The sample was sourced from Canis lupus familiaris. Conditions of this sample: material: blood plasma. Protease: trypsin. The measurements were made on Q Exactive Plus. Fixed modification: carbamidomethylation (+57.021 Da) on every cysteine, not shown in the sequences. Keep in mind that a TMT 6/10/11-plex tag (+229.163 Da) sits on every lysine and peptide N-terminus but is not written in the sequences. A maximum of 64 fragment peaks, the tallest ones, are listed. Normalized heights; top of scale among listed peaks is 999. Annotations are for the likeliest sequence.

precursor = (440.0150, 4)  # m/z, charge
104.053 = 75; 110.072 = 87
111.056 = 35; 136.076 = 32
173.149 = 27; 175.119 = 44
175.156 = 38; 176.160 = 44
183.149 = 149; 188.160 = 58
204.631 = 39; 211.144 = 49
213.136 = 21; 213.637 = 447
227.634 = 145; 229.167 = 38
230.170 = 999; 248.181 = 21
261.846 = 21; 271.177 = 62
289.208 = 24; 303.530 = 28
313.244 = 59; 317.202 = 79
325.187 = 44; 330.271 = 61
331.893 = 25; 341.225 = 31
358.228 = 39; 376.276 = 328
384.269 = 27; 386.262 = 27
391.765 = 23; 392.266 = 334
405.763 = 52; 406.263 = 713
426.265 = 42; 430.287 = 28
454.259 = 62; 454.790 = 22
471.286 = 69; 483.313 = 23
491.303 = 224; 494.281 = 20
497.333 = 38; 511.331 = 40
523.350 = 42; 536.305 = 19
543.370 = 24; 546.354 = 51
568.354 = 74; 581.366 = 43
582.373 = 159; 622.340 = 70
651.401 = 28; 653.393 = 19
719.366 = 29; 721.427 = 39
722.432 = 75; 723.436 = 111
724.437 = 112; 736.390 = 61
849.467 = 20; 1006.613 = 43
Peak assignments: {"imm(M)": 104.053, "imm(H)": 110.072, "b2(2+)": 227.634, "intact tag": 230.170, "b3(3+)": 271.177, "a1": 289.208, "b4(3+)": 303.530, "b1": 317.202, "int PLN": 325.187, "b5(3+)": 341.225, "y1": 376.276, "b3(2+)": 406.263, "a2": 426.265, "b2": 454.259, "b4(2+)": 454.790, "y2": 491.303, "b5(2+)": 511.331, "b6(2+)": 568.354, "y3": 622.340, "y4-NH3": 719.366, "y4": 736.390, "y5": 849.467}
Candidate: SHKPLNMDK [confident, 99%]
Modified residues: only the fixed ones
Bonds covered: 8 of 8
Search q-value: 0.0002
Precursor neutral mass: 1756.031 Da